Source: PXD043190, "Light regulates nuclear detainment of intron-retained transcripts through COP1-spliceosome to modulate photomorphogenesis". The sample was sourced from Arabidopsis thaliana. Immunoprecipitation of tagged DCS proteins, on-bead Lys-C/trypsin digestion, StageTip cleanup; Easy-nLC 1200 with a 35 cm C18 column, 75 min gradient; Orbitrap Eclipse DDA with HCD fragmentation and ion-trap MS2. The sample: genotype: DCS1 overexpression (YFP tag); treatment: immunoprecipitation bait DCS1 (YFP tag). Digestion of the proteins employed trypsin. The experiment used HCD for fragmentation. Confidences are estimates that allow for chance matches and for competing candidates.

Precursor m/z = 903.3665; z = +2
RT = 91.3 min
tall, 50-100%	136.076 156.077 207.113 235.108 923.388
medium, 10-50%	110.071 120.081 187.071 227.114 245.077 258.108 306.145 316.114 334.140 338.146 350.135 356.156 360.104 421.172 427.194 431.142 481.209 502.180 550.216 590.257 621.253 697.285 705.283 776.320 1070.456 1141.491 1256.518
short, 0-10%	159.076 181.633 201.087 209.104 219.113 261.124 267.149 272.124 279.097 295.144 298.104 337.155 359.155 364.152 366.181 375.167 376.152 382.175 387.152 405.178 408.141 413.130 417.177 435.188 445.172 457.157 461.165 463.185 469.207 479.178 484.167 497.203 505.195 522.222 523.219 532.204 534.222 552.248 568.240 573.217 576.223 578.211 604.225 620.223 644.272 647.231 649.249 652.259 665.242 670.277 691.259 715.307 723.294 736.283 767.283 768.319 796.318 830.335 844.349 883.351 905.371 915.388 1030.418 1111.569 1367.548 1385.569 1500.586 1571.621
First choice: YAADEDAFFADYAEAH
Estimated probability: 99%
Close rivals: none
Modifications: none
Elemental formula: C82H104N18O29
Calculated mass: 1804.7217 Da
Precursor error: -1.8 ppm
Explained intensity: 82%
Cleavages seen: 14 of 15
Observed mass: 1804.718 Da
Interpreted peaks: [(110.071, "immonium H"), (120.081, "immonium F"), (136.076, "immonium Y"), (156.077, "y1"), (159.076, "int AD-CO"), (187.071, "int AD"), (201.087, "int AE"), (207.113, "a2"), (209.104, "y2-H2O"), (219.113, "int AF"), (227.114, "y2"), (235.108, "b2"), (245.077, "int DE"), (258.108, "int AAD"), (267.149, "int FF-CO"), (272.124, "int AEA"), (279.097, "int DY"), (295.144, "int FF"), (298.104, "int ADE-H2O"), (306.145, "b3"), (316.114, "int ADE"), (334.140, "int DAF"), (338.146, "y3-H2O"), (350.135, "int ADY"), (356.156, "y3"), (360.104, "int DED"), (364.152, "int YAE"), (366.181, "int AFF"), (387.152, "int AADE"), (421.172, "b4"), (427.194, "y4"), (431.142, "int ADED"), (435.188, "int YAEA"), (463.185, "int EDAF"), (479.178, "int DYAE"), (481.209, "int DAFF"), (497.203, "int FADY"), (522.222, "a5"), (532.204, "b5-H2O"), (550.216, "b5"), (590.257, "y5"), (647.231, "b6-H2O"), (665.242, "b6"), (705.283, "y6"), (736.283, "b7"), (776.320, "y7"), (883.351, "b8"), (905.371, "y8-H2O"), (923.388, "y8"), (1030.418, "b9"), (1070.456, "y9"), (1141.491, "y10"), (1256.518, "y11"), (1367.548, "y12-H2O"), (1385.569, "y12"), (1500.586, "y13"), (1571.621, "y14")]